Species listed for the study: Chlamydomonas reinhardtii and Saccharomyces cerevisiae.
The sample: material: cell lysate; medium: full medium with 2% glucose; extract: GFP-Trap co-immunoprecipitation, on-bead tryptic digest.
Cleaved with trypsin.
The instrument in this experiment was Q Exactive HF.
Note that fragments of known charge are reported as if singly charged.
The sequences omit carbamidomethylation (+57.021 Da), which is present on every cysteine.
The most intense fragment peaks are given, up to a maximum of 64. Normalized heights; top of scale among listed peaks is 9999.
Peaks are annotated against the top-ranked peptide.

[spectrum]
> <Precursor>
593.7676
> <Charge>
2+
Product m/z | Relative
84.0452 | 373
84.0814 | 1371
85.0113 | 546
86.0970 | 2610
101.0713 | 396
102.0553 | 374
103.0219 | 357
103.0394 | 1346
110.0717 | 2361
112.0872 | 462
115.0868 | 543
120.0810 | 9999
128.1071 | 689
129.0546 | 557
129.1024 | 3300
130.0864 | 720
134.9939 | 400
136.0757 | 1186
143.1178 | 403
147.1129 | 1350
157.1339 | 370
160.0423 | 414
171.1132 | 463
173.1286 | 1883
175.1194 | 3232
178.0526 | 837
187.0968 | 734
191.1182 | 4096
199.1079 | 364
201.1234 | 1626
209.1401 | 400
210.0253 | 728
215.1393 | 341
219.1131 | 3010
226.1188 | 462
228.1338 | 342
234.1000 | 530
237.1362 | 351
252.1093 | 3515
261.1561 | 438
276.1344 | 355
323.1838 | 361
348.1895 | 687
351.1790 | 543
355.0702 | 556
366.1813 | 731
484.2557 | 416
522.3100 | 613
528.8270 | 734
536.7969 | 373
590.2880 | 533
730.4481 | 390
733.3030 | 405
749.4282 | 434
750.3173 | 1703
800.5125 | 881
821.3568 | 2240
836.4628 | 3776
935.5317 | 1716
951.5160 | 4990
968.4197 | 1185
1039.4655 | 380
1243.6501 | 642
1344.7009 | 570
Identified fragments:
mz,ion
120.0810,Imm-F
191.1182,a2
129.1024,y1-H2O
219.1131,b2
821.3568,y7
750.3173,y6
84.0814,Imm-K-NH3
147.1129,y1
968.4197,y8
366.1813,b3
130.0864,y1-NH3
348.1895,y3
590.2880,y5
261.1561,y2
101.0713,Imm-Q
1039.4655,y9
84.0452,Imm-Q-NH3
Rank 1: FAFACNQSNK
Confidence: near certain, 99%
Modified residues: only the fixed ones
Molecular formula: C51H75N15O16S
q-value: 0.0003